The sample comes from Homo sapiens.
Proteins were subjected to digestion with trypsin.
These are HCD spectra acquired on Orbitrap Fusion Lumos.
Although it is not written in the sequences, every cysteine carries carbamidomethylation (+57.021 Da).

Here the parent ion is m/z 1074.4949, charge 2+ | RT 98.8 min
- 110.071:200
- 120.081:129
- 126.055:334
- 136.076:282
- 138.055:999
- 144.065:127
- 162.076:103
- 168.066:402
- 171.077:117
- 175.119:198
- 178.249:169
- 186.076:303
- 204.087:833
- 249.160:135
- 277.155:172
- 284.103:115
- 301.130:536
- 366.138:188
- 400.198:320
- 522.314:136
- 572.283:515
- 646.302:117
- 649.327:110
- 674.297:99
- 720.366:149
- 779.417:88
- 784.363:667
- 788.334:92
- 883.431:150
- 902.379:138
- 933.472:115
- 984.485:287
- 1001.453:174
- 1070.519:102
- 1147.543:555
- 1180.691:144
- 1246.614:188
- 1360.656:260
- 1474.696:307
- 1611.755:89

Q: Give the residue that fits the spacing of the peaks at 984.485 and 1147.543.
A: With a residue mass of 163.063, tyrosine (Y) matches the gap of 163.058.

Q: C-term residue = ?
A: It is arginine (R).

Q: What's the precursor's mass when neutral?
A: Evaluating 2 × (m/z − 1.00728) gives 2146.975 Da.

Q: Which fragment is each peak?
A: [(175.119, "y1"), (572.283, "y4"), (784.363, "y6"), (883.431, "y7"), (984.485, "y8"), (1147.543, "y9"), (1246.614, "y10"), (1360.656, "y11"), (1474.696, "y12"), (1611.755, "y13"), (277.155, "b2"), (674.297, "b5"), (788.334, "b6"), (902.379, "b7"), (1001.453, "b8"), (249.160, "a2"), (646.302, "a5"), (110.071, "immonium H"), (120.081, "immonium F"), (136.076, "immonium Y")]

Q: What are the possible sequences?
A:
- LYMEHNNVYTVPDSYFR (0.99)